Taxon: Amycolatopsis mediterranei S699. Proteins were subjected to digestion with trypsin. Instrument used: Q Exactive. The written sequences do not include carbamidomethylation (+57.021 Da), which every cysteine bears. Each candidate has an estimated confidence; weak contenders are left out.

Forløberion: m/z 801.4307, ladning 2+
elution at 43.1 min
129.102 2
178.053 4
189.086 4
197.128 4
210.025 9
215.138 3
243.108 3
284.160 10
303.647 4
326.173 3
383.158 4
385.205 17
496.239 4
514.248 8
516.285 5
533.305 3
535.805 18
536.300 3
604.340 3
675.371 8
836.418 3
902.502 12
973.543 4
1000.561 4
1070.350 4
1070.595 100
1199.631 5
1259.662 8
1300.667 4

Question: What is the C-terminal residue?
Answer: Residue: arginine (R).

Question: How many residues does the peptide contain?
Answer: 17 residues long.

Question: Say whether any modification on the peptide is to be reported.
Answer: Modifications to report: none.

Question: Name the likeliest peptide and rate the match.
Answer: STLTEPAGGIAAGTVTR, 0.99

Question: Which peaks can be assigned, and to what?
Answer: 1070.595 is y12; 535.805 is y12^2+; 385.205 is b4-18; 902.502 is y10; 284.160 is b3-18; 675.371 is y7; 514.248 is b5-18; 1199.631 is y13; 516.285 is y5-17; 1300.667 is y14; 189.086 is b2; 197.128 is internal-TL-18; 973.543 is y11; 533.305 is y5; 215.138 is internal-TL; 604.340 is y6

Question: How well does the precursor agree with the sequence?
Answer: Against the calculated m/z of 801.4283, the error is +3.0 ppm.

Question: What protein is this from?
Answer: Uncharacterized protein (RAM_33020, A0A9R0P2F5), residues 223 to 239.